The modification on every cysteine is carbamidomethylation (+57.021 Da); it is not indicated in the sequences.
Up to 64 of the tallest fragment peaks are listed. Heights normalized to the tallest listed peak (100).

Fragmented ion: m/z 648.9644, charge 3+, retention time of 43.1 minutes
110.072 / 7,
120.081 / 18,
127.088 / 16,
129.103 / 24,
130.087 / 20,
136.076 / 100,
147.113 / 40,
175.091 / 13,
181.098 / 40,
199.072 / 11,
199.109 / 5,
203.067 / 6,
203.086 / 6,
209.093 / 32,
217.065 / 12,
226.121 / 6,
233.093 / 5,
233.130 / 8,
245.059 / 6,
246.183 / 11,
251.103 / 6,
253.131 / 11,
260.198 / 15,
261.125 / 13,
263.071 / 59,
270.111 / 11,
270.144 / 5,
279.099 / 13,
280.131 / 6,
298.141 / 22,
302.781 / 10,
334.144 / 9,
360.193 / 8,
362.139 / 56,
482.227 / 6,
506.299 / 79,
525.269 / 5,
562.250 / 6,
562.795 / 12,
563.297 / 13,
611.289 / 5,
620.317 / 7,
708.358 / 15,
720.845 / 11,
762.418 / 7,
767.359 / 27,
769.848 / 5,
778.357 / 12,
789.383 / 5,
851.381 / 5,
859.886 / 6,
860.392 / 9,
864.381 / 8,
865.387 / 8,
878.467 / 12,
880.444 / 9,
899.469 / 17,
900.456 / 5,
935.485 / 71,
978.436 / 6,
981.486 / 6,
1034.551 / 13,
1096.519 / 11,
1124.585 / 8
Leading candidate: EPYDSDNPQHEEMLLK, almost certain, 99%
Chemical formula: C83H125N21O31S
Calculated monoisotopic mass: 1943.8571 Da
Backbone bonds with an ion: 8 of 15
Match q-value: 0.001
Residues whose order the peaks leave open: E1-P2, S5-N7, P8-Q9, E11-L14
What each peak is:
110.072 / 7 = imm H,
120.081 / 18 = unknown,
127.088 / 16 = unknown,
129.103 / 24 = y1-18,
130.087 / 20 = y1-17,
136.076 / 100 = imm Y,
147.113 / 40 = y1,
175.091 / 13 = unknown,
181.098 / 40 = unknown,
199.072 / 11 = unknown,
199.109 / 5 = a2,
203.067 / 6 = unknown,
203.086 / 6 = unknown,
209.093 / 32 = b2-18,
217.065 / 12 = unknown,
226.121 / 6 = unknown,
233.093 / 5 = unknown,
233.130 / 8 = unknown,
245.059 / 6 = unknown,
246.183 / 11 = unknown,
251.103 / 6 = unknown,
253.131 / 11 = unknown,
260.198 / 15 = y2,
261.125 / 13 = unknown,
263.071 / 59 = unknown,
270.111 / 11 = unknown,
270.144 / 5 = unknown,
279.099 / 13 = unknown,
280.131 / 6 = unknown,
298.141 / 22 = unknown,
302.781 / 10 = unknown,
334.144 / 9 = unknown,
360.193 / 8 = unknown,
362.139 / 56 = unknown,
482.227 / 6 = unknown,
506.299 / 79 = unknown,
525.269 / 5 = unknown,
562.250 / 6 = unknown,
562.795 / 12 = y9^2+,
563.297 / 13 = y9^2+ M+1,
611.289 / 5 = unknown,
620.317 / 7 = unknown,
708.358 / 15 = unknown,
720.845 / 11 = y12^2+,
762.418 / 7 = y6,
767.359 / 27 = unknown,
769.848 / 5 = y13-17^2+,
778.357 / 12 = y13^2+,
789.383 / 5 = unknown,
851.381 / 5 = y14-17^2+,
859.886 / 6 = y14^2+,
860.392 / 9 = y14^2+ M+1,
864.381 / 8 = unknown,
865.387 / 8 = unknown,
878.467 / 12 = unknown,
880.444 / 9 = unknown,
899.469 / 17 = y7,
900.456 / 5 = unknown,
935.485 / 71 = unknown,
978.436 / 6 = unknown,
981.486 / 6 = unknown,
1034.551 / 13 = unknown,
1096.519 / 11 = unknown,
1124.585 / 8 = y9
Another precursor seems to contribute: M[Oxidation]DVGGLSDPYVK, charge 2, m/z 648.81; its peaks: 246.183: y2; 263.071: b2; 362.139: b3; 506.299: y4; 708.358: y6; 878.467: y8; 935.485: y9; 1034.551: y10

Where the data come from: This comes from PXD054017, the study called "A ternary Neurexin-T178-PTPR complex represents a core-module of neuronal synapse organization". Species listed for the study: Mus musculus and Rattus norvegicus. Digestion was done with trypsin. Precursors were fragmented using HCD.